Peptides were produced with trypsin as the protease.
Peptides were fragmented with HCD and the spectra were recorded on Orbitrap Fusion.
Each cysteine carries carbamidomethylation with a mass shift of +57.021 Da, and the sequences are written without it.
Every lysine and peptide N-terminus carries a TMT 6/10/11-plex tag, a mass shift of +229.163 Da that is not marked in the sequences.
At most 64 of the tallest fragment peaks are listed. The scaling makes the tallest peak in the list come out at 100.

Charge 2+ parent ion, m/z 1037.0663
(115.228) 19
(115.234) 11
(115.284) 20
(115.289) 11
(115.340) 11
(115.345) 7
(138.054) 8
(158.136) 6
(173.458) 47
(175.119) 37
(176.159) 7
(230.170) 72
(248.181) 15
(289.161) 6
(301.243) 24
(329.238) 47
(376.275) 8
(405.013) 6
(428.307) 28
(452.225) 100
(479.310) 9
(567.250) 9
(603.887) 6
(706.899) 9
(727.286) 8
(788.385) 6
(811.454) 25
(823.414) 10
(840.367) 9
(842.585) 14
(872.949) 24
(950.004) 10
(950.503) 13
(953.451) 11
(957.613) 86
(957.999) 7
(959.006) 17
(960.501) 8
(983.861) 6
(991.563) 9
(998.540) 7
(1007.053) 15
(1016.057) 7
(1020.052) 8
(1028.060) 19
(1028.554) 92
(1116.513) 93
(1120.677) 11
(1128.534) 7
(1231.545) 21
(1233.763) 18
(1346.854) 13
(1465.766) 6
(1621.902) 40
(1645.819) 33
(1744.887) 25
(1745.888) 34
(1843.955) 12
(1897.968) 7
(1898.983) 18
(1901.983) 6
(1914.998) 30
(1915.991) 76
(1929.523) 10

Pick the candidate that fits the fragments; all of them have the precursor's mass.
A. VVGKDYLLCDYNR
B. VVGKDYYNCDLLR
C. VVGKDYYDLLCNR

Answer A: VVGKDYLLCDYNR. The b and y ion matches total 23 for A, 15 for B and 16 for C.

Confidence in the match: 99%
Fragment assignments: y1 = 175.119, y2 = 289.161, y3 = 452.225, y4 = 567.250, y5 = 727.286, y6 = 840.367, y7 = 953.451, y8 = 1116.513, y9 = 1231.545, y11 = 1645.819, y11^2+ = 823.414, y12 = 1744.887, y12^2+ = 872.949, b1 = 329.238, b2 = 428.307, b4 = 842.585, b5 = 957.613, b6 = 1120.677, b7 = 1233.763, b8 = 1346.854, b10 = 1621.902, b10^2+ = 811.454, b12^2+ = 950.004, a1 = 301.243, precursor-H2O^2+ = 1028.060, precursor-NH3^2+ = 1028.554, intact tag = 230.170, b12^2+ isotope = 950.503, y12 isotope = 1745.888